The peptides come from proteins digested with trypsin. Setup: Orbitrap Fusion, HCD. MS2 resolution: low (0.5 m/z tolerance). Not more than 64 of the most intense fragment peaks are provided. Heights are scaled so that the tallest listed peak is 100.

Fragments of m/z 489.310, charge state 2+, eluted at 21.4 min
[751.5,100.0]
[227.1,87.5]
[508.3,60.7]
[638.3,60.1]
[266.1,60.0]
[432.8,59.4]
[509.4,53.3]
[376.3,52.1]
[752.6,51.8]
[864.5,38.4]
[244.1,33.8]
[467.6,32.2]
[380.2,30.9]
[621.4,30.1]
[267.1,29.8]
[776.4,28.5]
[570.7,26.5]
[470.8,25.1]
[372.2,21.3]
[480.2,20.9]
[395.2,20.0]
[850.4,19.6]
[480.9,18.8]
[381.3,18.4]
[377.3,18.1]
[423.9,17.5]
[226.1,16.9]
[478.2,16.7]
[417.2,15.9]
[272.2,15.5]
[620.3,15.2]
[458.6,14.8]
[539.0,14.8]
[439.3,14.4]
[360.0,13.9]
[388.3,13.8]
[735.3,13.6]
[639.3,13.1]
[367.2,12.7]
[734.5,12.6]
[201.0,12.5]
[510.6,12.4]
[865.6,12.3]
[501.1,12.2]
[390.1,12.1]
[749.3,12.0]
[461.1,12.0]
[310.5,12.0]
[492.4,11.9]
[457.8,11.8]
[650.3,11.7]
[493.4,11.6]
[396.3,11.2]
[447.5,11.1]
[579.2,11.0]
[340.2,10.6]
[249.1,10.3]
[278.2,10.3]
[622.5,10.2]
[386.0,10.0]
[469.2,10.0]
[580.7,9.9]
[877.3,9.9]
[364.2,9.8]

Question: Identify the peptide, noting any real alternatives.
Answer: ILIEHKPK
Conf.: firm

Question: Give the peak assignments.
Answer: 751.5 (y6), 227.1 (b2), 638.3 (y5), 432.8 (y7(2+)), 376.3 (y6(2+)), 752.6 (y6 M+1), 864.5 (y7), 244.1 (y2), 372.2 (y3), 480.2 (parent-H2O(2+)), 226.1 (y2-H2O), 639.3 (y5 M+1), 734.5 (b6), 865.6 (y7 M+1), 340.2 (b3)

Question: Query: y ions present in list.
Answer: y2, y3, y5, y6 and y7.

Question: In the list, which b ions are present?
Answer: b2, b3 and b6.

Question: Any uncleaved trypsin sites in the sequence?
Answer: Zero missed sites.